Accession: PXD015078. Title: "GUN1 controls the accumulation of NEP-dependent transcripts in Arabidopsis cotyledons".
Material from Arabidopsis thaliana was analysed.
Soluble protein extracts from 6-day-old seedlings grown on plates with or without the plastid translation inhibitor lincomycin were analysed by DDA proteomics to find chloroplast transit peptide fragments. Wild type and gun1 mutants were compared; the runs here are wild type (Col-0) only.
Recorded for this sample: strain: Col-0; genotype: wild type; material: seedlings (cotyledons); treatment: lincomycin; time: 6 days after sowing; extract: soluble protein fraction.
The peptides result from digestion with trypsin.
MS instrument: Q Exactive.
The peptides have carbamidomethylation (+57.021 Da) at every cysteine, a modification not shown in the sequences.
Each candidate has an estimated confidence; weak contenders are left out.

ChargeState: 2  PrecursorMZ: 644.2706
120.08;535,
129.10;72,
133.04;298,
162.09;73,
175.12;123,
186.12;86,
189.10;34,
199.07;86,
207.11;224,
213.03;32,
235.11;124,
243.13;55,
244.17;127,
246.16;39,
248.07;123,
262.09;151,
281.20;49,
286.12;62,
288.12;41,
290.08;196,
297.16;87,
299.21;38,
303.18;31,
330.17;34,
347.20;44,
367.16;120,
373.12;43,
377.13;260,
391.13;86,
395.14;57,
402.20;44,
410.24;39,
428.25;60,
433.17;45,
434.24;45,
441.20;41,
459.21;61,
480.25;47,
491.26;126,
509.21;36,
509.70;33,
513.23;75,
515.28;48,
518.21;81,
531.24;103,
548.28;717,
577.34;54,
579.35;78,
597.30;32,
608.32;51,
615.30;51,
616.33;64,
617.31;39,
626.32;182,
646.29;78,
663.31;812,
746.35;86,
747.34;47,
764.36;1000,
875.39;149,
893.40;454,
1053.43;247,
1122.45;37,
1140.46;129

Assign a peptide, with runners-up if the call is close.
FSCETN[+0.9840]GGSTAR
ID confidence: 0.99
Runners-up: none in contention

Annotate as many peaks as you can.
immonium F at 120.08, immonium C(cam) at 133.04, y1 at 175.12, a2 at 207.11, b2 at 235.11, y2 at 246.16, SC internal at 248.07, CE-CO internal at 262.09, CE internal at 290.08, y3 at 347.20, CET-H2O internal at 373.12, b3-H2O at 377.13, CET internal at 391.13, b3 at 395.14, y4 at 434.24, y5 at 491.26, y10-H2O 2+ at 518.21, y6 at 548.28, y7-NH3 at 646.29, y7 at 663.31, y8-H2O at 746.35, y8-NH3 at 747.34, y8 at 764.36, y9-H2O at 875.39, y9 at 893.40, y10 at 1053.43, y11-H2O at 1122.45, y11 at 1140.46

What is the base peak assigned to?
The ion y8 gives the peak at m/z 764.36; it corresponds to the last 8 residues (TNGGSTAR), charge 1+.

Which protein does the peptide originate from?
Acid beta-fructofuranosidase 3, vacuolar (BFRUCT3, Q43348), residues 492 to 503; it is shared, with other genes numbering 5.

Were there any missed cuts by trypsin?
There are none.